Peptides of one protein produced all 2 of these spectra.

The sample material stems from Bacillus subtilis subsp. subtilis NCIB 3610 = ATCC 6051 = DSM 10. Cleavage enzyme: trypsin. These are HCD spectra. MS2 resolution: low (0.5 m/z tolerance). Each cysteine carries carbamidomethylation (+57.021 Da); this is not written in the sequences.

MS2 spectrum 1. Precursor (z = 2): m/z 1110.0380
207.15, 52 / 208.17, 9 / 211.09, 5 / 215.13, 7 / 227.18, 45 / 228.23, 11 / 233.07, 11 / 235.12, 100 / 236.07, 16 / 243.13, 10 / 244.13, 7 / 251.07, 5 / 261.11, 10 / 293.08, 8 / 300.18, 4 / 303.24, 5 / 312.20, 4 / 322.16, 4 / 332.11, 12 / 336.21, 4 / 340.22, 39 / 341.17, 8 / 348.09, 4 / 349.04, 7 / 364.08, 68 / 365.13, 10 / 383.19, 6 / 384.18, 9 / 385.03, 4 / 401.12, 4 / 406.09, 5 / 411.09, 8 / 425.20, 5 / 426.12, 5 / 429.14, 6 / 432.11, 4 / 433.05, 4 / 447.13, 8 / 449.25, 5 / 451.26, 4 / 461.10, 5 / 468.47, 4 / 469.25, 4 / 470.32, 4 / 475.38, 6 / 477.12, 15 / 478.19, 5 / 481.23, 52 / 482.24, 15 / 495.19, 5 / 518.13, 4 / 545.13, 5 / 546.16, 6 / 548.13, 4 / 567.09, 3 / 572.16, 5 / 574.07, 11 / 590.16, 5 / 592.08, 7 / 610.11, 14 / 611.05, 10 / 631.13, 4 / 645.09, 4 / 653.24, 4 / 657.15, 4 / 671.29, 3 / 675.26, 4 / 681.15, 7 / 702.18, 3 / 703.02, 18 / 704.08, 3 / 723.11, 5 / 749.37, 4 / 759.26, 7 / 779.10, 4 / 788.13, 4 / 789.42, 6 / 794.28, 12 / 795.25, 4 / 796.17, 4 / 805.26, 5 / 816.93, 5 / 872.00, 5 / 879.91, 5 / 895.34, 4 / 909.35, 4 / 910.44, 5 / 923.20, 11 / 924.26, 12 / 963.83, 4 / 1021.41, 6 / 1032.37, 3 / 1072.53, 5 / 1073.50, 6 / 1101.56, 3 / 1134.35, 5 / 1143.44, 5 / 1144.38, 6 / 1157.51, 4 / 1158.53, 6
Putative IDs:
#1 AYELPELPYAYDALEPHID (99%)
Peak identities: 384.18 y3+ +HID; 481.23 y4+ +P; 610.11 y5+ +E; 794.28 y7+ +AL; 909.35 y8+ +D; 1072.53 y9+ +Y; 1143.44 y10+ +A; 235.12 b2+ +AY; 364.08 b3+ +E; 477.12 b4+ +L; 574.07 b5+ +P; 703.02 b6+ +E; 895.34 b8-H2O+; 207.15 a2+; 546.16 a5+; 675.26 a6+; 365.13 b3+ M+1; 478.19 b4+ M+1; 482.24 y4+ M+1; 704.08 b6+ M+1; 795.25 y7+ M+1

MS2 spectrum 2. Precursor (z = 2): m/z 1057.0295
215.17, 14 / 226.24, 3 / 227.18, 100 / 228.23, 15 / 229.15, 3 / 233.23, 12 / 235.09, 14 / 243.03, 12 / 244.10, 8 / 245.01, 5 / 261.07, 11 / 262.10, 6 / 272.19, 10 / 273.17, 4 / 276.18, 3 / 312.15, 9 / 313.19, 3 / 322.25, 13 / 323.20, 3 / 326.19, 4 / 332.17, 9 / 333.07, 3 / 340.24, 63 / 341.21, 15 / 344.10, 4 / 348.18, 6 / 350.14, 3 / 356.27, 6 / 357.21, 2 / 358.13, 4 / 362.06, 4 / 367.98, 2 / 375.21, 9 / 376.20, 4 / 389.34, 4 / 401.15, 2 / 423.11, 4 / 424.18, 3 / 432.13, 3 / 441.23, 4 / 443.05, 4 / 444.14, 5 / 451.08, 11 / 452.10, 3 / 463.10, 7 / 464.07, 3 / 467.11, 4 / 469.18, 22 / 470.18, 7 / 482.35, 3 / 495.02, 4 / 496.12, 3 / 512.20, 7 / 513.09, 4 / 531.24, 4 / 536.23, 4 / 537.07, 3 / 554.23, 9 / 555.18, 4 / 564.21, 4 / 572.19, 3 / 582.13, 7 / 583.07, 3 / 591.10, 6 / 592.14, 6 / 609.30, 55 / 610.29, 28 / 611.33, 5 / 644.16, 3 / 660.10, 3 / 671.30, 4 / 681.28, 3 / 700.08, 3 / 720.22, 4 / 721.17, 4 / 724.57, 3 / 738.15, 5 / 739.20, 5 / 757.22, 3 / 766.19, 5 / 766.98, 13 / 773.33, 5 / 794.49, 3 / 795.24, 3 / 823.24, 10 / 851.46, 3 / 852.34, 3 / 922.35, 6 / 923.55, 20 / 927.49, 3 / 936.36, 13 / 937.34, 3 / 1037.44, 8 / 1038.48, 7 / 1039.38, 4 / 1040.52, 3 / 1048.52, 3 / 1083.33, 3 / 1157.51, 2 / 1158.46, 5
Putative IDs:
#1 ELPELPYAYDALEPHIDK (99%)
Peak identities: 262.10 y2+ +DK; 375.21 y3+ +I; 512.20 y4+ +H; 609.30 y5+ +P; 851.46 y7+ +LE; 1037.44 y9+ +DA; 243.03 b2+ +EL; 340.24 b3+ +P; 469.18 b4+ +E; 358.13 y3-NH3+; 322.25 b3-H2O+; 451.08 b4-H2O+; 564.21 b5-H2O+; 215.17 a2+; 312.15 a3+; 441.23 a4+; 554.23 a5+; 452.10 b4-H2O+ M+1; 470.18 b4+ M+1; 610.29 y5+ M+1

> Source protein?
Superoxide dismutase [Mn] (sodA, P54375).

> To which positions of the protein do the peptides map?
AYELPELPYAYDALEPHID (2-20), ELPELPYAYDALEPHIDK (4-21).

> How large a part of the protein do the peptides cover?
Coverage: 20 of 202 residues, 10%.